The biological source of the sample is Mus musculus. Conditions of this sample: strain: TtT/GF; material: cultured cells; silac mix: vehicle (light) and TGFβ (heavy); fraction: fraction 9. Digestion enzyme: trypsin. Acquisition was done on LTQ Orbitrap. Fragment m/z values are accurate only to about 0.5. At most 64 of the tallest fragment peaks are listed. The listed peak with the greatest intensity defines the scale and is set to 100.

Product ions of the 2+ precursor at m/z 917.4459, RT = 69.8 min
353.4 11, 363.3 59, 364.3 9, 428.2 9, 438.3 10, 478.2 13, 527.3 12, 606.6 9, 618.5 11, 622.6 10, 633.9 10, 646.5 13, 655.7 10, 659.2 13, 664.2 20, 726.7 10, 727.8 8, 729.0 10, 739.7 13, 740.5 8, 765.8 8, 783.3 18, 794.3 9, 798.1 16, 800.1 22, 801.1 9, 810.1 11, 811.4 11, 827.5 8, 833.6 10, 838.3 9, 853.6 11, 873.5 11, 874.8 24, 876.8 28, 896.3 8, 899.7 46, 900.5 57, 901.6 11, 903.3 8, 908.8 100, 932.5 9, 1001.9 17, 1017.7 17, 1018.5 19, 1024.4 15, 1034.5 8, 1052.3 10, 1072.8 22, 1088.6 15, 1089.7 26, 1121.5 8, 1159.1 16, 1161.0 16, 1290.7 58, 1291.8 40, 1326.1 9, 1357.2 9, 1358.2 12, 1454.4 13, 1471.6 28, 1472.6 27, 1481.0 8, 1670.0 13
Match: QSTQVMAASM(+15.99)SAFDPLK(+6.02)
How sure: 0.85
Lower-ranked matches: QSTQVM(+15.99)AASMSAFDPLK(+6.02) [0.15]
Positional isomers that this scan does not fully resolve.
Elemental formula: C71[13C]6H126N20O27S2
Matched intensity: 40%
Bonds covered: 8 of 16
From protein: TFG protein (Tfg, Q9Z1A1)
Position in protein: 157-173
Taxon: Mus musculus
Residues whose order the peaks leave open: T3-V5, M6-A7, S9-M10, S11-F13, P15-K17
Ion assignments for the first candidate: y3 +PLK(+6.02) (363.3), y4 +D (478.2), y7 +SAF (783.3), y9 +SM(+15.99) (1017.7), y10 +A (1088.6), y12 +MA (1290.7), y15²⁺ +TQV (810.1), y16²⁺ +S (853.6), b14 (1471.6), b4-NH3 (428.2), b5-NH3 (527.3), b10-NH3 (1034.5), b11-NH3 (1121.5), prec-H2O²⁺ (908.8), y3 M+1 (364.3), y12 M+1 (1291.8), b14 M+1 (1472.6)